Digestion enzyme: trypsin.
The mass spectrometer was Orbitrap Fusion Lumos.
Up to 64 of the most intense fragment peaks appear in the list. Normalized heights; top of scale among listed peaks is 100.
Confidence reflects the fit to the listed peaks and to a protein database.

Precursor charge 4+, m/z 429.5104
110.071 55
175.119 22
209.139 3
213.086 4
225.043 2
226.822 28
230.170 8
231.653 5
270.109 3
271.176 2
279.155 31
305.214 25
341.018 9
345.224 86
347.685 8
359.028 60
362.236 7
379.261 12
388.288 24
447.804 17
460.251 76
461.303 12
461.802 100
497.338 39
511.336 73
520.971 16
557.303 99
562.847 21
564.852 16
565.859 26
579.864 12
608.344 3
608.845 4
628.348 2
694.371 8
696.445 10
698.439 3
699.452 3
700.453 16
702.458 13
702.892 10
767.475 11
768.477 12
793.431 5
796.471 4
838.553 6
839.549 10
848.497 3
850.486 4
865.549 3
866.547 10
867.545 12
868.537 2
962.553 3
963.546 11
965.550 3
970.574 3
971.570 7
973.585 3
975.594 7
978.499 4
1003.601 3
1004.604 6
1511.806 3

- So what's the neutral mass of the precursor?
  Mass (neutral) 1714.012 Da, computed as (m/z − 1.00728) × 4.

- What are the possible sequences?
  [TMTpro]-GQK[TMTpro]VHPN[Deamidated]GIR - 99%

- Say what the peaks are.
  y1 +R at 175.119; y3 +GI at 345.224; y4 +N[Deamidated] at 460.251; y5 +P at 557.303; y5^2+ at 279.155; y6^2+ +H at 347.685; y7 +V at 793.431; b1 +[TMTpro]-G at 362.236; b3^2+ +QK[TMTpro] at 461.802; b4^2+ +V at 511.336; b5^2+ +H at 579.864; y2-NH3 at 271.176; PN[Deamidated] internal at 213.086; PN[Deamidated]G internal at 270.109; immonium H at 110.071; cleaved tag at 305.214